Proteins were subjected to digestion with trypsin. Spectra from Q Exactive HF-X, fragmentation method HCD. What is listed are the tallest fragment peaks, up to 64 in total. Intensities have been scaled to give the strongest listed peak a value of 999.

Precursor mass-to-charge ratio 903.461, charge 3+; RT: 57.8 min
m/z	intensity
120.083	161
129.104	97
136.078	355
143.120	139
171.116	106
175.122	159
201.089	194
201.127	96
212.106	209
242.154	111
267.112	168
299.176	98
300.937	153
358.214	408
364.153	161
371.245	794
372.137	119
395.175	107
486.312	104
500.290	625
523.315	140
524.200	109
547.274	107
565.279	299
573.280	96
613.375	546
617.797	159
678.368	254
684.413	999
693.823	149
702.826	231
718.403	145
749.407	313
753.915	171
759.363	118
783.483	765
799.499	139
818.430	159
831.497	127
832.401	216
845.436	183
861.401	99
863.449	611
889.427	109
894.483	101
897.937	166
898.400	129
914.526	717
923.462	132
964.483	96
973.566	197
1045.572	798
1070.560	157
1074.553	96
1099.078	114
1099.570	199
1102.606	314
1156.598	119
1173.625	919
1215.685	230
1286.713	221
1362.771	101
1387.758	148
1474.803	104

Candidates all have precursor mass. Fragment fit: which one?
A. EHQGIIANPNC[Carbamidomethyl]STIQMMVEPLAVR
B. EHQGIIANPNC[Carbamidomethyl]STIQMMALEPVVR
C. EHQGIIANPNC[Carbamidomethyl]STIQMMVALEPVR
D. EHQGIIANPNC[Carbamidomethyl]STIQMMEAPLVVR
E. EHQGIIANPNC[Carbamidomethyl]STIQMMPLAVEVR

C (EHQGIIANPNC[Carbamidomethyl]STIQMMVALEPVR).

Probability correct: 99%
Annotated peaks:
y1	175.122
y3	371.245
y4	500.290
y5	613.375
y6	684.413
y7	783.483
y8	914.526
y9	1045.572
y10	1173.625
y11	1286.713
y12	1387.758
y13	1474.803
y16²⁺	923.462
b2	267.112
b3	395.175
b5	565.279
b6	678.368
b7	749.407
b8	863.449
b10	1074.553
b11²⁺	617.797
b15²⁺	832.401
b16²⁺	897.937
y10-NH3	1156.598
b5-H2O	547.274
b8-H2O	845.436
b13-H2O²⁺	702.826
b14-H2O²⁺	759.363
b16-NH3²⁺	889.427
int(GI-CO)	143.120
int(GI)	171.116
int(NP)	212.106
int(IQ)	242.154
int(QGI)	299.176
int(PNC[Carbamidomethyl])	372.137